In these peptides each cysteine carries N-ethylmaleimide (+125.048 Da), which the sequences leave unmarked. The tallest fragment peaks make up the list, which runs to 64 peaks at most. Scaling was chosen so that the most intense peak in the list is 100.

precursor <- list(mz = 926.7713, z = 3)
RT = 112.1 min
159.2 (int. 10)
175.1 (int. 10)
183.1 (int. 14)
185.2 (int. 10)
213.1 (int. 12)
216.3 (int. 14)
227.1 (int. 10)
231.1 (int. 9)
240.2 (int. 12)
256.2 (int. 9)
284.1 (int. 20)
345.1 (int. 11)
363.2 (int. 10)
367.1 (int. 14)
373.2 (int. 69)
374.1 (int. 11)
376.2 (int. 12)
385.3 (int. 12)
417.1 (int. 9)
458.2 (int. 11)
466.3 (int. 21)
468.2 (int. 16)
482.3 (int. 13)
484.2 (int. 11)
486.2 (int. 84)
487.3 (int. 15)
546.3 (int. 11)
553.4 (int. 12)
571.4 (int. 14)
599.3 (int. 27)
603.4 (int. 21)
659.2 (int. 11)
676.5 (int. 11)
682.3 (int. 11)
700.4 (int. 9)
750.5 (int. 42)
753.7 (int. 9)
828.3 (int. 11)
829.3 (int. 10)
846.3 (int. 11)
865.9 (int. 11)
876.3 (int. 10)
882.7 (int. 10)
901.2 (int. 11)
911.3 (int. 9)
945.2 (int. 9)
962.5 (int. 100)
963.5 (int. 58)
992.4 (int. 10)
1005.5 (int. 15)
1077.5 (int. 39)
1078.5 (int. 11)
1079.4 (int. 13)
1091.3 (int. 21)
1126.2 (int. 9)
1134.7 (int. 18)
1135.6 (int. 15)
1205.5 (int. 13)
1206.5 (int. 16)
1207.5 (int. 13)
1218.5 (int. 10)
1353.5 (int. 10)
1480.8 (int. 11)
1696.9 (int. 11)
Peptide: [Acetyl]-ASGDLIPWTVSEQFQDPDFGGLSGGR - 0.90
PTMs: acetylation on the N-terminus | Elemental formula: C123H180N32O42 | Calculated mass: 2777.2933 Da | Error: -0.4 ppm | Explained intensity: 57% | Order not fixed by the main ion series: A1-D4, P7-V10, S11-E12, Q13-F14, P17-D18, G21-L22, S23-G25
What each peak is:
m/z 962.5: y10+
m/z 486.2: b5+
m/z 373.2: b4+
m/z 963.5: y10+ M+1
m/z 750.5: y8+
m/z 1077.5: y11+
m/z 599.3: b6+
m/z 603.4: y7+
m/z 468.2: b5-H2O+
m/z 487.3: b5+ M+1
m/z 183.1: b2-H2O+
m/z 571.4: a6+
m/z 1205.5: y12+
m/z 240.2: b3-H2O+
m/z 376.2: y4+
m/z 458.2: a5+
m/z 345.1: a4+
m/z 1078.5: y11+ M+1
m/z 374.1: b4+ M+1
m/z 546.3: y6+
m/z 1696.9: y16+
m/z 1480.8: y14+
m/z 159.2: imm(W)
m/z 175.1: y1+

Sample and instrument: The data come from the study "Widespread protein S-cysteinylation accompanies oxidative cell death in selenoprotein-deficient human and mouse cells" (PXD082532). The study covers Homo sapiens and Mus musculus. Conditions of this sample: extract: in-gel tryptic digest. Protease: trypsin. Data were collected with HCD fragmentation on Orbitrap Fusion Lumos. Low-resolution MS/MS; allow 0.5 m/z on fragment masses.